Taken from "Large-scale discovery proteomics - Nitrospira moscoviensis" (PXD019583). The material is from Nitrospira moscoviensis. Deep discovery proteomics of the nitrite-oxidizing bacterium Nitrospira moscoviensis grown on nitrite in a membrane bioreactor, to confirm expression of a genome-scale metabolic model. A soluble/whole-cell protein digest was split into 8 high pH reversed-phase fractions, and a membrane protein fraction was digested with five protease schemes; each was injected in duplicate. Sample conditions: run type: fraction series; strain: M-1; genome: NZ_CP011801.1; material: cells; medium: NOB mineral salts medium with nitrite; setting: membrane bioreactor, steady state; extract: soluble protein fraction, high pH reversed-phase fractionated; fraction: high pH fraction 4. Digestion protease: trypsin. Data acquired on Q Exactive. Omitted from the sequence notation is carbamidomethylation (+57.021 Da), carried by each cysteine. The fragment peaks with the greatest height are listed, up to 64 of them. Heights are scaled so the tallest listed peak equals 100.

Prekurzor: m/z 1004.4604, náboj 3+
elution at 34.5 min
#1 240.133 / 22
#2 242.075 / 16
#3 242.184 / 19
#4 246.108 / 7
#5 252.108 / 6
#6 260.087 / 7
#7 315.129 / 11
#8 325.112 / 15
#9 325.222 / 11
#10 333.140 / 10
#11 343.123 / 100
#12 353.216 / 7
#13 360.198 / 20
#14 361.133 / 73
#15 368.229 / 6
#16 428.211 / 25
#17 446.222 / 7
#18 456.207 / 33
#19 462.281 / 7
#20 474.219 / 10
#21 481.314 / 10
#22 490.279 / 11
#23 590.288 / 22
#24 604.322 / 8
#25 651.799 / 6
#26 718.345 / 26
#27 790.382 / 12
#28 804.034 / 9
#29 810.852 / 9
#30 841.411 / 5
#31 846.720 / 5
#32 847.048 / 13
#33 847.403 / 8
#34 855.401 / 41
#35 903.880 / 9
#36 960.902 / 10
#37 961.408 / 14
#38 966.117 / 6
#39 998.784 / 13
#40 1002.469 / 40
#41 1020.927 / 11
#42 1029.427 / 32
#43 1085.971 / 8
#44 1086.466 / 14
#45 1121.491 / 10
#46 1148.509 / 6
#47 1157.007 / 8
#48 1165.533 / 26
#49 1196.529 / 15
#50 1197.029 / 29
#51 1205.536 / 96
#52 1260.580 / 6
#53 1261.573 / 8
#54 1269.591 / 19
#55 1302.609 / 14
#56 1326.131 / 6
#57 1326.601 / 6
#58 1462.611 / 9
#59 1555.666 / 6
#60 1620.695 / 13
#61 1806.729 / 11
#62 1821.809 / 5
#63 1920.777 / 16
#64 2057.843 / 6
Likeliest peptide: DSGTIKPAAIHNGEGTCHYFHQTENAR
Conf.: confident, 99%
Mods: only the fixed ones
Chemical formula: C127H191N41O43S
Mass error: -4.9 ppm
Explained intensity: 88%
Backbone bonds with an ion: 20 of 26
From protein: Putative Nitrite oxidoreductase, alpha subunit (NITMOv2_4538, A0A0K2GJY5)
Protein positions: 515-541
Species: Nitrospira moscoviensis
Precursor neutral mass: 3010.359 Da
Peak assignments:
343.123 b4-H2O
1205.536 y21²⁺
361.133 b4
855.401 y7
1002.469 y8
456.207 b5-H2O
1029.427 y17²⁺
1197.029 y21-NH3²⁺
718.345 y6
1165.533 y9
428.211 y7²⁺
240.133 int(PAA)
590.288 y5
360.198 y3
242.184 int(IK)
1269.591 y22²⁺
242.075 b3-H2O
1920.777 y16
1196.529 y21-H2O²⁺
1302.609 y10
961.408 y16²⁺ M+1
1086.466 y18²⁺ M+1
998.784 precursor-NH3³⁺
1620.695 y13
315.129 int(ENA)
1020.927 y17-NH3²⁺
490.279 int(PAAIH)
1121.491 y19²⁺
474.219 b5
333.140 a4
960.902 y16²⁺
810.852 y13²⁺
1462.611 y11
903.880 y15²⁺
1157.007 y20²⁺
604.322 int(PAAIHN)
1085.971 y18²⁺
260.087 b3
446.222 a5
353.216 int(PAAI)
246.108 int(SGT)
651.799 y10²⁺
966.117 y26³⁺
368.229 int(KPAA)
252.108 int(HN)
1326.131 y23²⁺
2057.843 y17
1260.580 y22-H2O²⁺
1148.509 y9-NH3
1326.601 b24²⁺